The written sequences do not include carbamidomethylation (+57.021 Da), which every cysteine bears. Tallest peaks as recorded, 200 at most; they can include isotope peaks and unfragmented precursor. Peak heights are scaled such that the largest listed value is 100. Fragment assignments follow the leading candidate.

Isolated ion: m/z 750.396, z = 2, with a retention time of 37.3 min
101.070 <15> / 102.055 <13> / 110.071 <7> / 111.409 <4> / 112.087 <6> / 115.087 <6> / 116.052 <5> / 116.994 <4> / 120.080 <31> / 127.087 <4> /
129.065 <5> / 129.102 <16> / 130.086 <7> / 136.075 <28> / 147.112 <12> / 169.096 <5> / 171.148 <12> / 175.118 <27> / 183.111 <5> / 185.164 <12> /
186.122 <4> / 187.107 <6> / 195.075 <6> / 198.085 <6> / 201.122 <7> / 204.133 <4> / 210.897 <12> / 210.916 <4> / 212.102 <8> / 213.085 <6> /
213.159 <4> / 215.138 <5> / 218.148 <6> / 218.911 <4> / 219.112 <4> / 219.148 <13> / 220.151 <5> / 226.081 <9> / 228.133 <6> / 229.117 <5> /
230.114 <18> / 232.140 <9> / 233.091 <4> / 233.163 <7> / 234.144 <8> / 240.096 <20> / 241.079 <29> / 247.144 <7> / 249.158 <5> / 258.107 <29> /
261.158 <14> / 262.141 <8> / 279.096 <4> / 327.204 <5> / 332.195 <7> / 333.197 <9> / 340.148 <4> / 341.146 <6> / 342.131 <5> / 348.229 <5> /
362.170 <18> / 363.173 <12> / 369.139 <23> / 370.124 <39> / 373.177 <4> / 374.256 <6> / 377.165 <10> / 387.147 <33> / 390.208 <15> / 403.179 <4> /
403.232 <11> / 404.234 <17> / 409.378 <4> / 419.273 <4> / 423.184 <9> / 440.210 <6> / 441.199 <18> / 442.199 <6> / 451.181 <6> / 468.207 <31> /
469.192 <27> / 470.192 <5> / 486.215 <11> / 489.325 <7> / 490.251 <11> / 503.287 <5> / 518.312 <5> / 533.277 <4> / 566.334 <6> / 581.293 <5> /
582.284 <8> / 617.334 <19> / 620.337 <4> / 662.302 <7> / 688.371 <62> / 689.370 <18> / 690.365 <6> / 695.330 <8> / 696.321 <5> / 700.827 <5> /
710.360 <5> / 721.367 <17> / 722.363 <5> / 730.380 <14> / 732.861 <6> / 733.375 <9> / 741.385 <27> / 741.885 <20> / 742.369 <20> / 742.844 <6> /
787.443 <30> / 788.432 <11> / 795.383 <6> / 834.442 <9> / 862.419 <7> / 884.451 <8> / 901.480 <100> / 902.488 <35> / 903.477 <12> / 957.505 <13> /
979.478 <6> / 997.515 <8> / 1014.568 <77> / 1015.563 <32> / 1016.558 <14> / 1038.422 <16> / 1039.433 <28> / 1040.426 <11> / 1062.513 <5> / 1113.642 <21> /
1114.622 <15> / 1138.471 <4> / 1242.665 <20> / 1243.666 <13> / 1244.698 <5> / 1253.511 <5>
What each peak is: 175.118 is y(1) +R | 390.208 is y(3) +QS | 503.287 is y(4) +I | 617.334 is y(5) +N | 688.371 is y(6) +A | 787.443 is y(7) +V | 901.480 is y(8) +N | 1014.568 is y(9) +I | 1113.642 is y(10) +V | 1242.665 is y(11) +E | 258.107 is b(2) +QE | 387.147 is b(3) +E | 486.215 is b(4) +V | 373.177 is y(3)-NH3 | 884.451 is y(8)-NH3 | 240.096 is b(2)-H2O | 241.079 is b(2)-NH3 | 369.139 is b(3)-H2O | 370.124 is b(3)-NH3 | 468.207 is b(4)-H2O | 469.192 is b(4)-NH3 | 581.293 is b(5)-H2O | 582.284 is b(5)-NH3 | 695.330 is b(6)-H2O | 696.321 is b(6)-NH3 | 795.383 is b(7)-NH3 | 979.478 is b(9)-H2O | 101.070 is a(1) | 230.114 is a(2) | 741.385 is parent-H2O++ | 185.164 is internal VI-CO | 201.122 is internal EV-CO | 213.159 is internal VI | 228.133 is internal IN | 229.117 is internal EV | 102.055 is immonium E | 112.087 is immonium R-NH3 | 470.192 is b(4)-NH3 isotope | 689.370 is y(6) isotope | 741.885 is parent-H2O++ isotope | 902.488 is y(8) isotope | 1015.563 is y(9) isotope | 1016.558 is y(9) 2nd isotope | 1243.666 is y(11) isotope
Rank 1: QEEVINVANIQSR (0.99)
Monoisotopic mass: 1498.7740 Da | Matched intensity: 54% | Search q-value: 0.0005 | Order taken from the database: Q1-E2, Q11-S12

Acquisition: Digestion of the proteins employed trypsin. MS/MS acquired on Q Exactive HF-X.